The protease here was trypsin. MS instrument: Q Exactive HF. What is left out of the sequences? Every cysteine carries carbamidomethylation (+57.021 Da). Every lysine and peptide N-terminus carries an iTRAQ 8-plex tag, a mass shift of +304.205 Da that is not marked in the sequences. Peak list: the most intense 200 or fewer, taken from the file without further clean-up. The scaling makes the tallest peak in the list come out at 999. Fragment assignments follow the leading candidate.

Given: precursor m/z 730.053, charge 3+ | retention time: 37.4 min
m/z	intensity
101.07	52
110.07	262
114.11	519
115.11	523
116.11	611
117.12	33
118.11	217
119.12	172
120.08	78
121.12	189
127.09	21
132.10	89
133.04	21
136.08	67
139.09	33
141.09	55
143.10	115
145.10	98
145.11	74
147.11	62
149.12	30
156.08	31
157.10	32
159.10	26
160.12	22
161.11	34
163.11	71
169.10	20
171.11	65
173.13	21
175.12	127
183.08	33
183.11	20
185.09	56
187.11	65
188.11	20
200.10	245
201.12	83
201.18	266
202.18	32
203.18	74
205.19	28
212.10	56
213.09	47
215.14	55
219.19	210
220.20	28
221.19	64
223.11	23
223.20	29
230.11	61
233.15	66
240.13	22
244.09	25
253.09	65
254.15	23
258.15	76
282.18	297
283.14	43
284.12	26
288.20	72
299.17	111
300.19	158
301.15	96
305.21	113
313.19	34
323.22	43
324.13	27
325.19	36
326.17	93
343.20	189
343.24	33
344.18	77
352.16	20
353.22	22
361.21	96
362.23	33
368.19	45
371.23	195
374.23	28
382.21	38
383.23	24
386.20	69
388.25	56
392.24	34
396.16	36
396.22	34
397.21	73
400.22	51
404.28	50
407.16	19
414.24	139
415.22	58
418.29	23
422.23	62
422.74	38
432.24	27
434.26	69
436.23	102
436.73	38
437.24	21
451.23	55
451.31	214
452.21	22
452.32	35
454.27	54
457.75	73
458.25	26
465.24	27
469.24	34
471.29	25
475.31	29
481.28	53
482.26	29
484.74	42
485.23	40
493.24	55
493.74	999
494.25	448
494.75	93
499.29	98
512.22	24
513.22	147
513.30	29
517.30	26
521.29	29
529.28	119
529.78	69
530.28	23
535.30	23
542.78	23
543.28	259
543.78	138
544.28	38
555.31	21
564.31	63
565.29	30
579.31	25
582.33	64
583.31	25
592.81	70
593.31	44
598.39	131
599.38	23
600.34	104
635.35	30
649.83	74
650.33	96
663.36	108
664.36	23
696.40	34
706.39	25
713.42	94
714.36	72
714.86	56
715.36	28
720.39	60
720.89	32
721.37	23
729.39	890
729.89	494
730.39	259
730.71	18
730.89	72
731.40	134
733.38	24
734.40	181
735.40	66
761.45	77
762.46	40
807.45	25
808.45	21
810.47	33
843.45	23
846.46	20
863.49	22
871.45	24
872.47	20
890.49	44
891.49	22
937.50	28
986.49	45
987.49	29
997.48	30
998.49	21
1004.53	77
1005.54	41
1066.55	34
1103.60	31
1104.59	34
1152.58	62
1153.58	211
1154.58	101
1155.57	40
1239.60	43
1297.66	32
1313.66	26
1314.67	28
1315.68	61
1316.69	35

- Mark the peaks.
  493.74 -> b6++, 116.11 -> tag reporter, 115.11 -> tag reporter, 114.11 -> tag reporter, 494.25 -> b6++ isotope, 110.07 -> imm. H, 543.28 -> b7++, 118.11 -> tag reporter, 451.31 -> y1, 121.12 -> tag reporter, 734.40 -> b4, 119.12 -> tag reporter, 543.78 -> b7++ isotope, 598.39 -> y2, 663.36 -> b3, 436.23 -> b5++, 301.15 -> internal TQA, 650.33 -> b9++ isotope, 494.75 -> b6++ 2nd isotope, 761.45 -> y3, 1004.53 -> y5, 649.83 -> b9++, 714.36 -> b10++, 592.81 -> b8++, 434.26 -> b1, 136.08 -> imm. Y, 735.40 -> b4 isotope, 714.86 -> b10++ isotope, 451.23 -> internal HDVV, 101.07 -> imm. Q, 986.49 -> b6, 593.31 -> b8++ isotope, 890.49 -> y4, 283.14 -> internal TQA-H2O, 484.74 -> b6-H2O++, 1005.54 -> y5 isotope, 762.46 -> y3 isotope, 485.23 -> b6-H2O++ isotope, 544.28 -> b7++ 2nd isotope, 436.73 -> b5++ isotope, 452.32 -> y1 isotope, 313.19 -> internal VVN, 117.12 -> tag reporter, 1103.60 -> y6, 987.49 -> b6 isotope, 715.36 -> b10++ 2nd isotope, 324.13 -> internal AHD, 517.30 -> b2-H2O, 871.45 -> b5, 599.38 -> y2 isotope, 535.30 -> b2, 664.36 -> b3 isotope, 437.24 -> b5++ 2nd isotope, 352.16 -> internal HDV, 407.16 -> internal NEY

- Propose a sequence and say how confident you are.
  ETQAHDVVNEYFK (confident)

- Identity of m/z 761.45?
  Ion: y3. m/z: 761.45. Corresponds to the last 3 residues (YFK), charge 1+.

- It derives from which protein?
  40S ribosomal protein S12 (C7M84_000487, A0A423TWD2), residues 91 to 103.

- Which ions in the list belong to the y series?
  y1, y2, y3, y4, y5 and y6.

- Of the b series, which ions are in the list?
  b1, b2, b3, b4, b5, b6, b7, b8, b9 and b10.